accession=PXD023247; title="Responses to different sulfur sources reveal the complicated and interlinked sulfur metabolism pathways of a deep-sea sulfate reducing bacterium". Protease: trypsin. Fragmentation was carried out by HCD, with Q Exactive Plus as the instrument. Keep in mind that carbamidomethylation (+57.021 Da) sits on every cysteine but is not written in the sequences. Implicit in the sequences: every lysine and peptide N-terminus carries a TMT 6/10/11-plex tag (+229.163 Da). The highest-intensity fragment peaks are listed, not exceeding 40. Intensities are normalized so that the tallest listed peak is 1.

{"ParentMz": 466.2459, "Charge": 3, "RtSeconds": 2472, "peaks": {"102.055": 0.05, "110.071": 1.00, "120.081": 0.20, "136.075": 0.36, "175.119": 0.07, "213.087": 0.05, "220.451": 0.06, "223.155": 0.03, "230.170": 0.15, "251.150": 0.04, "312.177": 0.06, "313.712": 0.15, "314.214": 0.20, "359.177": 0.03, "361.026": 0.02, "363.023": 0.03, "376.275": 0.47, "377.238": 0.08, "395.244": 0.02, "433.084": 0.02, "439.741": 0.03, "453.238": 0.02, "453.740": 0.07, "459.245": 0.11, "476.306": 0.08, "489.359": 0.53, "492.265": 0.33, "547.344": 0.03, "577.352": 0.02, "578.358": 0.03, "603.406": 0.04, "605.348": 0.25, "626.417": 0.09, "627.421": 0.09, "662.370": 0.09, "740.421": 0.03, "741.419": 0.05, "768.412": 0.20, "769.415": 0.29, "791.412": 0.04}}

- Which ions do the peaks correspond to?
  175.12 (y1 +R), 312.18 (y2 +H), 459.25 (y3 +F), 377.24 (b1 +F), 476.31 (b2 +V), 547.34 (b3 +A), 662.37 (b4 +D), 791.41 (b5 +E), 359.18 (y5-H2O 2+), 102.06 (imm. E), 110.07 (imm. H), 120.08 (imm. F), 230.17 (intact tag)

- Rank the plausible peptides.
  - FVADEFFHR (confidence 99%)

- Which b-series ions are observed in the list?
  b1, b2, b3, b4 and b5.